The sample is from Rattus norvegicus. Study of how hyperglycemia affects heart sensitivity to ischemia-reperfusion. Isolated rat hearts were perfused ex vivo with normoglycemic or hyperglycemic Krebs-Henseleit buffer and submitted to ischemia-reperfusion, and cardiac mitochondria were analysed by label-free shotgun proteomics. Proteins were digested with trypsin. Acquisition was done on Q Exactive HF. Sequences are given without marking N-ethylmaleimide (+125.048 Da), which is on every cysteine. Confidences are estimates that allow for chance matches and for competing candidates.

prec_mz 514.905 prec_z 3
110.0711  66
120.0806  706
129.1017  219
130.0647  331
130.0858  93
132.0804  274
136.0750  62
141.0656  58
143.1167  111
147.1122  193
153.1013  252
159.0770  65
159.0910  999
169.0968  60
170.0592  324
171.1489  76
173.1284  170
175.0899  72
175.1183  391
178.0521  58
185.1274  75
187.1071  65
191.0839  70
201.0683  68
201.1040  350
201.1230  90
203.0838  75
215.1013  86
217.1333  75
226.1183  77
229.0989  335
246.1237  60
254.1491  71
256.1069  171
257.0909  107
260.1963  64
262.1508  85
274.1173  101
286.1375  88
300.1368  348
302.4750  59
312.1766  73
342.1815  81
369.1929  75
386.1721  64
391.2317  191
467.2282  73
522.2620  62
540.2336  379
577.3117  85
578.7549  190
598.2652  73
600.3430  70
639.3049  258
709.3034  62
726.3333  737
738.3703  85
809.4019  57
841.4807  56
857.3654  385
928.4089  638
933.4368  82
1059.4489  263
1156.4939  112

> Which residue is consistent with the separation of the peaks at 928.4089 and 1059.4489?
The gap is 131.0400, which matches methionine (M), residue mass 131.0405.

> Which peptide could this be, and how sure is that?
#1 WSLPMAMSVCHR - near certain

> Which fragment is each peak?
110.07: Imm-H
159.09: Imm-W
169.10: internal SV-18
173.13: internal SL-28
175.09: internal MA-28
175.12: y1
187.11: internal SV
201.10: internal PM-28
201.12: internal SL
203.08: internal MA
229.10: internal PM
246.12: a2
256.11: b2-18
274.12: b2
300.14: internal PMA
312.18: y2
342.18: internal LPM
369.19: b3-18
386.17: y9^3
540.23: y3
578.75: y9^2
639.30: y4
709.30: y5-17
726.33: y5
857.37: y6
928.41: y7
1059.45: y8
1156.49: y9